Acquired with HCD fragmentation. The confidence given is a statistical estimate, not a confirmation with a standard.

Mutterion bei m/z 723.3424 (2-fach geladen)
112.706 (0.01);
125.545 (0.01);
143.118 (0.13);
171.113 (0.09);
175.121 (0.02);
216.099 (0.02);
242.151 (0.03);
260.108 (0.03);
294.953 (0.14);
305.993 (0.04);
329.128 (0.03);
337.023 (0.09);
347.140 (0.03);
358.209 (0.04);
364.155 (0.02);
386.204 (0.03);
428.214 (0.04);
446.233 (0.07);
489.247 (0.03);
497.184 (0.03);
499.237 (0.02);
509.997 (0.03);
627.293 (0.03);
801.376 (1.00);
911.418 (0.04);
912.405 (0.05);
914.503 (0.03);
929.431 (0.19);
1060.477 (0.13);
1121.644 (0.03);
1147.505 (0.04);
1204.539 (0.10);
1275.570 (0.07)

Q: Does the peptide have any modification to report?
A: Nope.

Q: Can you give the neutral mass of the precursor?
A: By the relation M = (m/z − 1.00728) × 2, M is 1444.670 Da.

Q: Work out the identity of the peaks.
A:
175.121: y1 +R
446.233: y4 +EAA
801.376: y7 +PEE
929.431: y8 +Q
1060.477: y9 +M
1147.505: y10 +S
1204.539: y11 +G
1275.570: y12 +A
171.113: b2 +GI
242.151: b3 +A
386.204: b5 +GS
911.418: y8-H2O
912.405: y8-NH3
499.237: b6-H2O
627.293: b7-H2O
143.118: a2
358.209: a5
216.099: int(AGS)
260.108: int(MQ)
329.128: int(SMQ-H2O)
347.140: int(SMQ)

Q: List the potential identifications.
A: GIAGSMQPEEEAAR [99%]

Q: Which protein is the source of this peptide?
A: POZ-, AT hook-, and zinc finger-containing protein 1 (PATZ1, Q9HBE1), residues 201 to 214.

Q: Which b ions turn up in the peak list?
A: b2, b3 and b5.

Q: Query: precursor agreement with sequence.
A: Since the calculated m/z is 723.3381, the error works out to +5.9 ppm.